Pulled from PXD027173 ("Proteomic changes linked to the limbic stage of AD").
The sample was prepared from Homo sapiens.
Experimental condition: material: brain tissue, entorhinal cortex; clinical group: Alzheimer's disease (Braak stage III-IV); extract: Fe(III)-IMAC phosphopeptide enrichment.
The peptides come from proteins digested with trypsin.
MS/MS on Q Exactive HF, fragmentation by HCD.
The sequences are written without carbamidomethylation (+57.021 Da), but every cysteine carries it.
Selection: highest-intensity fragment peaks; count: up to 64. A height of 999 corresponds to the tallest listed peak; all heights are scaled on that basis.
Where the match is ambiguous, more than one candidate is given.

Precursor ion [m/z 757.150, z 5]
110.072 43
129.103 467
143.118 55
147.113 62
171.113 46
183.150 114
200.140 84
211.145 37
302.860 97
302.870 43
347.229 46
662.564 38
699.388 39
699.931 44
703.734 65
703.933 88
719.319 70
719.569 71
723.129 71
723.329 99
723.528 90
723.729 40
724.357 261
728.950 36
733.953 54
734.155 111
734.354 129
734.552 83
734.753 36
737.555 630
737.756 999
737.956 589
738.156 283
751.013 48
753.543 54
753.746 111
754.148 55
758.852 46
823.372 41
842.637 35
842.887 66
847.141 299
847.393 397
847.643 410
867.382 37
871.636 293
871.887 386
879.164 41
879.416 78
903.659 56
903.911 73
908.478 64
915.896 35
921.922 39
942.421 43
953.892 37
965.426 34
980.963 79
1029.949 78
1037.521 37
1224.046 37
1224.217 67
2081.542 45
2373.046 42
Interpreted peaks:
110.072  imm(H)
129.103  y1-H2O
143.118  a2
147.113  y1
171.113  b2
347.229  y3
723.129  y31^5
723.329  y31^5 M+1
723.528  y31^5 M+2
723.729  y31^5 M+3
737.555  prec-H3PO4^5
737.756  prec-H3PO4^5 M+1
737.956  prec-H3PO4^5 M+2
738.156  prec-H3PO4^5 M+3
753.543  prec-H2O^5
753.746  prec-NH3^5
758.852  y14-H3PO4++
823.372  y15-H3PO4++
908.478  y8
953.892  y16++
1037.521  y9
What it could be:
* VAKPDLVHQEAVDKEESYES(ph)SGEHESLTMESLK - 55%
* VAKPDLVHQEAVDKEESYESS(ph)GEHESLTMESLK - 35%
Protein's organism: Homo sapiens